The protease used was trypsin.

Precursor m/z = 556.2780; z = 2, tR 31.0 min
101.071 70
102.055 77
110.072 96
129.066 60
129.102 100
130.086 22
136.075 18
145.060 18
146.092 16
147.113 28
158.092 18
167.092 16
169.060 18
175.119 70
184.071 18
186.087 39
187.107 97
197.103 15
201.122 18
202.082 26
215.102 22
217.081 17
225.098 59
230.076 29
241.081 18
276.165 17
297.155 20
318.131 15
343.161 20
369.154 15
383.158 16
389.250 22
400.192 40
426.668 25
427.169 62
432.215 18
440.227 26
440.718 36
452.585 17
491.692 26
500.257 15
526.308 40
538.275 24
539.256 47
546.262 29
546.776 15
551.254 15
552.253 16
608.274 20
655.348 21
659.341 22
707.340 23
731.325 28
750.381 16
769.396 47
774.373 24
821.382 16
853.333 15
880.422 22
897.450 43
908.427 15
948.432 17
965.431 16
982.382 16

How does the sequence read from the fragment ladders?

The precursor, m/z 556.2780 with charge state 2+, has neutral mass 1110.541 Da.

y series, read from the C-terminus, beginning at water plus a proton (19.018):
y1 175.119: +156.101 = R
y2 276.165: +101.046 = T
y3 389.250: +113.085 = L/I
y4 526.308: +137.058 = H
y5 655.348: +129.040 = E
y6 769.396: +114.048 = N
y7 897.450: +128.054 = Q
Between the last y ion and the whole peptide (MH+): 214.10 = a gap that may be D + V (this step gives no order)

b series, N-terminal end first, starting from the mass of a proton (1.007):
b2 215.102: +214.095 = a gap that may be D + V (this step gives no order)
b3 343.161: +128.059 = Q

So far the sequence reads {214.095}QNEHLTR, with masses in place of the unread parts. Each L may be isoleucine.

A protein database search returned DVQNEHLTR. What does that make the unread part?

214.095 Da is DV, whose residues add up to 214.095.
The peptide's calculated mass is 1110.542 Da.

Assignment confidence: 0.99
Fragment ions: {"101.071": "immonium Q", "102.055": "immonium E", "110.072": "immonium H", "158.092": "y1-NH3", "175.119": "y1", "187.107": "a2", "215.102": "b2", "276.165": "y2", "343.161": "b3", "389.250": "y3", "440.227": "y7-H2O²⁺", "440.718": "y7-NH3²⁺", "526.308": "y4", "655.348": "y5", "769.396": "y6", "880.422": "y7-NH3", "897.450": "y7"}